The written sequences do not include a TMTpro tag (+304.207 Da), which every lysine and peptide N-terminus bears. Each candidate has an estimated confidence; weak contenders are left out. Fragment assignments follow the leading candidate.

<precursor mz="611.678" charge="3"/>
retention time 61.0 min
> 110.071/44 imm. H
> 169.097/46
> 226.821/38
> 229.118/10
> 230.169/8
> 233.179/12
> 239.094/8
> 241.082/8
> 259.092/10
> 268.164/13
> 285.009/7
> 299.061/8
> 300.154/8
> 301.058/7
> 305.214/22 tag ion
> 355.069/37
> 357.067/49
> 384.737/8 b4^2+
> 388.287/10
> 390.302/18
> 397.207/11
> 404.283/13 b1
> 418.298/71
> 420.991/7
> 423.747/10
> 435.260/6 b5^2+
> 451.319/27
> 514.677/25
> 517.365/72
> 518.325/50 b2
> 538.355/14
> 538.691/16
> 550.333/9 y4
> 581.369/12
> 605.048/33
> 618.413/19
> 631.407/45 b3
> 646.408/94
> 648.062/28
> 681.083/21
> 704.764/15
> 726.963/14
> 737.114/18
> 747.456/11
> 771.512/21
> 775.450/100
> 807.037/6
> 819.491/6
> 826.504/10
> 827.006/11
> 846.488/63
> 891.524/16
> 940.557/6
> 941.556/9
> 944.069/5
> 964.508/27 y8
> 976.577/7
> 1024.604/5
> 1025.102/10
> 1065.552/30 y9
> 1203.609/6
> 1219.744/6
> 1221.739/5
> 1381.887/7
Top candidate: VNIHTGEVEVIYR 99%
PTMs: only the fixed ones | Elemental formula: C76[13C]7H134N20[15N]2O24 | Explained intensity: 19% | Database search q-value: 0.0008

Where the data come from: Enzyme used for proteolysis: trypsin. Recorded on Orbitrap Fusion Lumos.